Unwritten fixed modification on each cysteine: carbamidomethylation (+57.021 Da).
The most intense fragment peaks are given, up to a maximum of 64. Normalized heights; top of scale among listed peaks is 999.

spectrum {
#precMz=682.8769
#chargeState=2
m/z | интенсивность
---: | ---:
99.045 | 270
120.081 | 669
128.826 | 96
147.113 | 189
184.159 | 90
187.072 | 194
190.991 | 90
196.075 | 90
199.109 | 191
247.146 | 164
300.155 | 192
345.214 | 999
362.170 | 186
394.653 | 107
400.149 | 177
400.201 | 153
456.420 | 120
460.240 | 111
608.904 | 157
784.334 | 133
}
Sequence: ADLIFVVFDPTK (prob. 90%)
Mods: none | Molecular formula: C66H101N13O18 | Theoretical neutral mass: 1363.7388 Da | Share of listed intensity explained: 66% | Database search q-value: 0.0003 | Observed mass: 1363.739 Da | Order not fixed by the main ion series: A1-D2, I4-F8, P10-T11
Labelled peaks: 345.214 y3+, 120.081 immonium F, 187.072 b2+, 300.155 b3+, 199.109 int(PT), 147.113 y1+, 362.170 int(VFD), 247.146 int(FV), 460.240 y4+

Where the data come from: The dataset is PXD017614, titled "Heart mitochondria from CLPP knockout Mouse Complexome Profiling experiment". In terms of species, the sample is from Mus musculus. The proteins had been digested by trypsin. Tandem mass spectra were obtained on Q Exactive. These are deconvoluted peaks, so an ion of higher charge, the precursor included, can appear at its 1+ m/z.